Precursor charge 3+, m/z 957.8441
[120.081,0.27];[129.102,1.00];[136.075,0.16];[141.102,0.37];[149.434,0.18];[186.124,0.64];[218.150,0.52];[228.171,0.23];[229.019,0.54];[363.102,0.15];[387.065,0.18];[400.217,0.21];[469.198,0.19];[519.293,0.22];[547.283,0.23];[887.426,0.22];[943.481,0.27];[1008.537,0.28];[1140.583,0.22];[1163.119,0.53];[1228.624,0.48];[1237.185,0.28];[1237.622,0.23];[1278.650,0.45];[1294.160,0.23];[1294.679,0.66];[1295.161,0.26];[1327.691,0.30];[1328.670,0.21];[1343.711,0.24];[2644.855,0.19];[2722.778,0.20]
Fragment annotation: 218.150 = y2, 1163.119 = y22(2+), 1294.160 = y24(2+), 1343.711 = y25(2+), 186.124 = b1, 400.217 = b3, 547.283 = b4, 887.426 = b7, 1228.624 = b22(2+), 1327.691 = b24(2+), 519.293 = a4, 120.081 = immonium F
Top candidate: [+57.0215]-KVDFPQDQLTALTGRIQEAGTEVVKA [long shot, 25%]; alternatively K[+57.0215]VDFPQDQLTALTGRIQEAGTEVVKA [long shot, 5%]; alternatively KVD[+57.0215]FPQDQLTALTGRIQEAGTEVVKA [long shot, 5%]
Too few site-determining ions to place the modification firmly.

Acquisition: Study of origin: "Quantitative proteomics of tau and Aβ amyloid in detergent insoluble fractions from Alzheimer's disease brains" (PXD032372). Origin (species): Homo sapiens. Recorded for this sample: material: frontal cortex; clinical group: Alzheimer's disease. Enzyme: Lys-N. Acquired on Orbitrap Eclipse with HCD.